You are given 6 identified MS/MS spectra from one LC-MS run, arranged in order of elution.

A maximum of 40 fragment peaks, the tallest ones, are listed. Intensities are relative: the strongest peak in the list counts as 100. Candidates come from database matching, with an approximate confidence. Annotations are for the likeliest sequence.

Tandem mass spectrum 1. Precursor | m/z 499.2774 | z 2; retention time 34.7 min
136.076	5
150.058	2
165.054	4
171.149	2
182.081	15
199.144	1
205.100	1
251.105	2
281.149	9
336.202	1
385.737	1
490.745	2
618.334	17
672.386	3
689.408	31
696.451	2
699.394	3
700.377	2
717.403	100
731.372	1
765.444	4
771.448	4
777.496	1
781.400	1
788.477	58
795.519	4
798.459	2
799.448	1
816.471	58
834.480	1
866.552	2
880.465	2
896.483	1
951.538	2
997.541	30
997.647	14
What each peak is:
182.081  y1 +Y
281.149  y2 +V
618.334  b5
717.403  b6 +V
816.471  b7 +V
699.394  b6-H2O
700.377  b6-NH3
798.459  b7-H2O
799.448  b7-NH3
689.408  a6
788.477  a7
997.541  prec
171.149  internal VV-CO
199.144  internal VV
136.076  immonium Y
Proposed sequence: KRGFEVVY (probable, 90%)
Precursor mass error: +1.0 ppm | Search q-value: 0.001 | Taxon: Homo sapiens | Precursor neutral mass: 996.540 Da

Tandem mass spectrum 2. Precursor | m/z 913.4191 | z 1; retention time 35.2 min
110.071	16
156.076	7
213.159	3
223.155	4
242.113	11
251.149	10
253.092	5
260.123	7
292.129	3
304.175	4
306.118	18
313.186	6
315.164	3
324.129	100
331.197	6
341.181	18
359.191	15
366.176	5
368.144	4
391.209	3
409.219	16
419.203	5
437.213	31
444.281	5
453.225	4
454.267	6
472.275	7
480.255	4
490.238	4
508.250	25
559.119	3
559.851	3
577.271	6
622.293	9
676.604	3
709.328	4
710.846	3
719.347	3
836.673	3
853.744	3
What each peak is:
292.129  y2 +SW
324.129  b3 +ADH
437.213  b4 +L
508.250  b5 +A
622.293  b6 +N
709.328  b7 +S
419.203  b4-H2O
490.238  b5-H2O
409.219  a4
480.255  a5
223.155  internal HL-CO
251.149  internal HL
253.092  internal DH
366.176  internal DHL
110.071  immonium H
Proposed sequence: ADHLANSW (confident, 99%)
Precursor mass error: +3.1 ppm | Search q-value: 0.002 | Taxon: Homo sapiens | Precursor neutral mass: 912.412 Da

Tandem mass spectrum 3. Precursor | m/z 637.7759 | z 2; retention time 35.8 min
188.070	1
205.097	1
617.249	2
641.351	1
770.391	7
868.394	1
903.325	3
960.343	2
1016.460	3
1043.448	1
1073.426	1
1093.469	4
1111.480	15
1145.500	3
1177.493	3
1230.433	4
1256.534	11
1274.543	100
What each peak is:
641.351  y4
770.391  y5 +E
1016.460  y7 +MD
1145.500  y8 +E
1093.469  b8
868.394  y6-NH3
1274.543  prec
Proposed sequence: EEMDERFRY (probable, 90%)
Precursor mass error: -2.0 ppm | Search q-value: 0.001 | Taxon: Homo sapiens | Precursor neutral mass: 1273.537 Da

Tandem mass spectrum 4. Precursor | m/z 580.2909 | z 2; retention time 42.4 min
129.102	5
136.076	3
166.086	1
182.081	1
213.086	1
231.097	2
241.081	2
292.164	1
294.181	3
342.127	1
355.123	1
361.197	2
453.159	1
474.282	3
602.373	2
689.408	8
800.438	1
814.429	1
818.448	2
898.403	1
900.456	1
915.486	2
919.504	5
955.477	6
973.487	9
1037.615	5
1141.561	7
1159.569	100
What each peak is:
361.197  y2 +RW
474.282  y3 +L
602.373  y4 +K
689.408  y5 +S
818.448  y6 +E
919.504  y7 +T
241.081  b2 +(pyro)-QE
342.127  b3 +T
955.477  b8
800.438  y6-H2O
453.159  b4-H2O
213.086  a2
1159.569  prec
Proposed sequence: (pyro)-QETESKLRW (confident, 99%)
Precursor mass error: +0.3 ppm | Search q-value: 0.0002 | Taxon: Homo sapiens | Precursor neutral mass: 1158.567 Da

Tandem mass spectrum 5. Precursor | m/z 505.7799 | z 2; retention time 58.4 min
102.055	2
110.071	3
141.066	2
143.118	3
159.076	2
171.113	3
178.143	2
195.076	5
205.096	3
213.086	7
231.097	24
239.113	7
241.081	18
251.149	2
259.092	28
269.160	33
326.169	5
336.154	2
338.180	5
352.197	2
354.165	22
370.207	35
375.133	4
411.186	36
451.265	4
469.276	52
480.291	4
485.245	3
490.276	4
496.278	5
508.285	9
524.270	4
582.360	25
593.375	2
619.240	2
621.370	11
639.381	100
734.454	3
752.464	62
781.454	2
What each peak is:
269.160  y2 +HL
370.207  y3 +T
469.276  y4 +V
582.360  y5 +L
639.381  y6 +G
752.464  y7 +L
259.092  b2 +EE
251.149  y2-H2O
352.197  y3-H2O
451.265  y4-H2O
621.370  y6-H2O
734.454  y7-H2O
241.081  b2-H2O
354.165  b3-H2O
411.186  b4-H2O
524.270  b5-H2O
102.055  a1
231.097  a2
143.118  internal LG-CO
171.113  internal LG
239.113  internal TH
338.180  internal VTH
110.071  immonium H
Proposed sequence: EELGLVTHL (confident, 99%)
Precursor mass error: +0.8 ppm | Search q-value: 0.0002 | Taxon: Homo sapiens | Precursor neutral mass: 1009.545 Da

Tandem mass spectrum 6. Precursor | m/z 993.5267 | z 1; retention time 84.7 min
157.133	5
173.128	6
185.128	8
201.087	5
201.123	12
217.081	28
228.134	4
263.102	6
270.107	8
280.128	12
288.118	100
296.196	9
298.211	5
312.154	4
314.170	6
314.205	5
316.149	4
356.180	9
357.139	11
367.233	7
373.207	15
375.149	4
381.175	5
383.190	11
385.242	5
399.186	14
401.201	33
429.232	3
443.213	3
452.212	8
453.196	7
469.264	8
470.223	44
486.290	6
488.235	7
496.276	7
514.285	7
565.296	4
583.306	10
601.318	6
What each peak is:
280.128  y2 +NF
217.081  b2 +SE
288.118  b3 +A
401.201  b4 +L
514.285  b5 +L
601.318  b6 +S
383.190  b4-H2O
496.276  b5-H2O
583.306  b6-H2O
373.207  a4
486.290  a5
157.133  internal AL-CO
173.128  internal LS-CO
185.128  internal AL
201.087  internal EA
201.123  internal LS
228.134  internal LN
296.196  internal LLS-H2O
298.211  internal ALL
314.170  internal EAL
314.205  internal LLS
385.242  internal ALLS
Proposed sequence: SEALLSLNF (confident, 99%)
Precursor mass error: +1.6 ppm | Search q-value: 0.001 | Taxon: Homo sapiens | Precursor neutral mass: 992.519 Da

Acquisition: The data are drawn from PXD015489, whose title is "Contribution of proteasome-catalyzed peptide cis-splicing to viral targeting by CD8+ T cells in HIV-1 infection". Organism(s): Homo sapiens. Sample details: strain: C8166; material: T cell line cells; treatment: HIV-1 IIIB infection; extract: HLA class I-bound peptides (W6/32 immunoprecipitation). No protease digestion was performed before the peptides were measured. Run on Orbitrap Fusion Lumos.